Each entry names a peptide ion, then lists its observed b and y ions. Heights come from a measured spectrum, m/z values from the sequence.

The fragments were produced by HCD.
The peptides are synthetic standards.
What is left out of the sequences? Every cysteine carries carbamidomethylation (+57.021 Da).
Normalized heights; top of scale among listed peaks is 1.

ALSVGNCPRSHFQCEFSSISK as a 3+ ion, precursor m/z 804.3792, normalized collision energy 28
147.113 (0.17) (y1)
185.128 (0.43) (b2)
234.145 (0.23) (y2)
272.160 (0.33) (b3)
434.261 (0.13) (y4)
590.288 (0.07) (b11 2+)
799.377 (0.20) (b8)
855.407 (0.10) (y14 2+)
935.422 (0.10) (y15 2+)
957.435 (0.07) (y8)
989.438 (0.10) (b17 2+)
992.444 (0.23) (y16 2+)
1020.954 (1.00) (y17 2+)
1070.489 (0.20) (y18 2+)
1114.005 (0.93) (y19 2+)
1232.562 (0.07) (y10)

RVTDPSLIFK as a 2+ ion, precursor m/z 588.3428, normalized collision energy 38
147.113 (0.30) (y1)
294.181 (0.37) (y2)
328.672 (0.01) (b6 2+)
357.224 (0.02) (b3)
407.265 (0.05) (y3)
472.251 (1.00) (b4)
569.304 (0.02) (b5)
656.336 (0.31) (b6)
704.434 (0.05) (y6)
769.420 (0.53) (b7)
882.504 (0.17) (b8)
1029.573 (0.02) (b9)

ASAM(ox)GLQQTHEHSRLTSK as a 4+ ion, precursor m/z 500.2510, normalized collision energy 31
147.113 (0.04) (y1)
159.076 (0.35) (b2)
230.114 (0.05) (b3)
234.145 (0.02) (y2)
335.193 (0.02) (y3)
377.149 (0.04) (b4)
399.211 (0.02) (y10 3+)
414.738 (0.06) (y7 2+)
448.277 (0.02) (y4)
484.583 (0.09) (y12 3+)
522.278 (0.08) (y13 3+)
541.285 (0.66) (y14 3+)
547.254 (0.01) (b6)
547.789 (0.25) (y9 2+)
590.297 (0.55) (y15 3+)
598.313 (0.29) (y10 2+)
613.976 (0.18) (y16 3+)
642.987 (0.04) (y17 3+)
662.342 (0.34) (y11 2+)
691.410 (0.07) (y6)
726.371 (0.55) (y12 2+)
782.913 (0.18) (y13 2+)
811.424 (1.00) (y14 2+)
828.469 (0.13) (y7)
884.942 (0.11) (y15 2+)
957.511 (0.05) (y8)
1094.570 (0.02) (y9)
1195.618 (0.02) (y10)

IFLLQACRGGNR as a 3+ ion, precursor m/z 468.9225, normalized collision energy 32
175.119 (0.09) (y1)
261.160 (0.20) (b2)
360.172 (0.01) (y6 2+)
374.244 (0.02) (b3)
395.690 (0.05) (y7 2+)
403.205 (0.04) (y4)
459.720 (0.15) (y8 2+)
516.262 (0.40) (y9 2+)
572.804 (1.00) (y10 2+)
646.338 (0.57) (y11 2+)

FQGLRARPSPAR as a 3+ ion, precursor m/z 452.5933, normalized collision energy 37
175.119 (1.00) (y1)
246.156 (0.02) (y2)
264.150 (0.06) (y5 2+)
276.134 (0.20) (b2)
333.156 (0.08) (b3)
342.201 (0.06) (y6 2+)
343.209 (0.25) (y3)
377.720 (0.22) (y7 2+)
415.243 (0.24) (b7 2+)
430.241 (0.12) (y4)
507.286 (0.16) (b9 2+)
527.294 (1.00) (y5)
540.823 (0.20) (y10 2+)
555.812 (0.04) (b10 2+)
591.331 (0.10) (b11 2+)
602.341 (0.06) (b5)
604.852 (0.10) (y11 2+)

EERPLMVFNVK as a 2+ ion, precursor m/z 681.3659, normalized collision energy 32
147.113 (1.00) (y1)
246.181 (0.19) (y2)
360.224 (0.11) (y3)
415.194 (0.07) (b3)
501.758 (0.07) (b8 2+)
507.293 (0.06) (y4)
552.323 (0.11) (y9 2+)
558.779 (0.06) (b9 2+)
616.845 (0.15) (y10 2+)
625.330 (0.05) (b5)
756.371 (0.21) (b6)
855.439 (0.37) (b7)
947.538 (0.11) (y8)
1002.508 (0.28) (b8)
1103.639 (0.05) (y9)
1116.551 (0.48) (b9)
1215.619 (0.13) (b10)

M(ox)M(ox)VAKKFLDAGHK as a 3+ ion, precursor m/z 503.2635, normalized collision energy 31
147.113 (0.87) (y1)
264.132 (0.05) (y5 2+)
284.172 (0.16) (y2)
295.078 (0.47) (b2)
320.674 (0.11) (y6 2+)
341.193 (0.13) (y3)
361.190 (0.18) (b6 2+)
394.146 (0.21) (b3)
394.208 (0.26) (y7 2+)
412.230 (0.71) (y4)
434.725 (0.26) (b7 2+)
458.256 (0.29) (y8 2+)
465.184 (0.13) (b4)
491.267 (0.29) (b8 2+)
522.303 (0.24) (y9 2+)
527.257 (1.00) (y5)
557.822 (0.55) (y10 2+)
607.356 (0.82) (y11 2+)
612.809 (0.05) (b11 2+)
640.341 (0.76) (y6)
680.874 (0.24) (y12 2+)
721.374 (0.13) (b6)
787.410 (0.55) (y7)
915.505 (0.13) (y8)

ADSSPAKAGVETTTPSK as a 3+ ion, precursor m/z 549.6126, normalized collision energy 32
147.113 (0.05) (y1)
187.071 (0.40) (b2)
234.145 (0.07) (y2)
274.103 (0.09) (b3)
331.198 (0.62) (y3)
361.135 (0.02) (b4)
432.245 (0.13) (y4)
533.293 (0.11) (y5)
559.806 (0.23) (y11 2+)
595.325 (0.12) (y12 2+)
634.341 (0.27) (y6)
643.851 (1.00) (y13 2+)
657.320 (0.02) (b7)
687.367 (0.20) (y14 2+)
728.357 (0.02) (b8)
730.883 (0.34) (y15 2+)
763.383 (0.25) (y7)
785.379 (0.10) (b9)
788.397 (0.15) (y16 2+)
862.452 (0.05) (y8)
884.447 (0.04) (b10)
919.473 (0.27) (y9)
990.510 (0.34) (y10)
1013.490 (0.02) (b11)
1118.605 (0.08) (y11)
1189.642 (0.04) (y12)
1286.695 (0.02) (y13)

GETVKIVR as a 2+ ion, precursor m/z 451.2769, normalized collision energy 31
175.119 (0.17) (y1)
187.071 (0.36) (b2)
258.187 (0.10) (y4 2+)
274.187 (0.11) (y2)
288.119 (0.29) (b3)
307.721 (0.07) (y5 2+)
358.245 (0.34) (y6 2+)
387.187 (0.03) (b4)
387.271 (0.41) (y3)
422.766 (0.05) (y7 2+)
515.366 (1.00) (y4)
614.435 (0.45) (y5)
628.366 (0.03) (b6)
715.482 (0.49) (y6)

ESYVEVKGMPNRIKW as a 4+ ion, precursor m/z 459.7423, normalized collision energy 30
205.097 (0.24) (y1)
217.082 (0.02) (b2)
333.192 (0.08) (y2)
377.215 (0.08) (y9 3+)
407.240 (0.30) (y6 2+)
410.238 (0.20) (y10 3+)
446.276 (0.01) (y3)
453.252 (0.26) (y11 3+)
472.760 (0.02) (y7 2+)
486.275 (1.00) (y12 3+)
501.271 (0.24) (y8 2+)
540.629 (0.25) (y13 3+)
565.319 (0.42) (y9 2+)
569.640 (0.05) (y14 3+)
614.853 (0.26) (y10 2+)
679.374 (0.33) (y11 2+)
716.420 (0.02) (y5)
728.908 (0.22) (y12 2+)
813.473 (0.22) (y6)
944.513 (0.02) (y7)
1001.535 (0.10) (y8)
1129.630 (0.01) (y9)

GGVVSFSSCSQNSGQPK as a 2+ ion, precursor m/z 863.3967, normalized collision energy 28
147.113 (0.03) (y1)
214.119 (0.67) (b3)
244.166 (0.78) (y2)
313.187 (0.26) (b4)
372.224 (0.13) (y3)
400.219 (0.20) (b5)
429.246 (0.14) (y4)
516.278 (0.13) (y5)
546.741 (0.03) (y10 2+)
547.287 (0.08) (b6)
590.257 (0.05) (y11 2+)
630.321 (0.19) (y6)
634.320 (0.07) (b7)
663.791 (0.08) (y12 2+)
707.307 (0.09) (y13 2+)
721.352 (0.03) (b8)
756.841 (0.11) (y14 2+)
758.379 (0.11) (y7)
845.411 (0.36) (y8)
881.382 (0.03) (b9)
1005.442 (0.36) (y9)
1092.474 (0.56) (y10)
1096.473 (0.02) (b11)
1179.506 (1.00) (y11)
1326.574 (0.41) (y12)
1413.606 (0.62) (y13)
1482.628 (0.07) (b15)
1512.675 (0.03) (y14)

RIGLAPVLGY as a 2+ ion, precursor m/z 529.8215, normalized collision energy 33
182.081 (0.48) (y1)
239.103 (0.50) (y2)
256.171 (0.01) (b5 2+)
304.698 (0.14) (b6 2+)
352.187 (0.11) (y3)
354.232 (0.02) (b7 2+)
410.774 (0.01) (b8 2+)
439.285 (0.03) (b9 2+)
440.298 (0.03) (b4)
511.335 (0.42) (b5)
548.308 (0.04) (y5)
608.388 (0.02) (b6)
707.456 (1.00) (b7)
820.540 (0.58) (b8)
877.562 (0.35) (b9)

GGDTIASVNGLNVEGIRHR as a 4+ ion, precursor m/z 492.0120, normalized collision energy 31
115.050 (0.04) (b2)
175.119 (0.27) (y1)
230.077 (0.11) (b3)
312.178 (0.03) (y2)
319.696 (0.14) (y5 2+)
331.125 (0.20) (b4)
384.217 (0.09) (y6 2+)
433.751 (0.19) (y7 2+)
444.209 (0.08) (b5)
490.773 (0.86) (y8 2+)
547.315 (0.23) (y9 2+)
575.826 (0.80) (y10 2+)
602.278 (0.08) (b7)
632.847 (1.00) (y11 2+)
682.381 (0.09) (y12 2+)
725.897 (0.20) (y13 2+)
761.416 (0.16) (y14 2+)

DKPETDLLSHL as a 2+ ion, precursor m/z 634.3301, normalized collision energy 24
244.129 (0.37) (b2)
269.161 (0.09) (y2)
356.193 (0.09) (y3)
469.277 (0.03) (y4)
470.225 (0.02) (b4)
512.769 (0.57) (y9 2+)
568.783 (0.18) (b10 2+)
576.817 (0.19) (y10 2+)
582.361 (0.05) (y5)
686.299 (0.03) (b6)
697.388 (0.04) (y6)
798.436 (0.05) (y7)
912.467 (0.04) (b8)
927.478 (0.03) (y8)
999.499 (0.06) (b9)
1024.531 (1.00) (y9)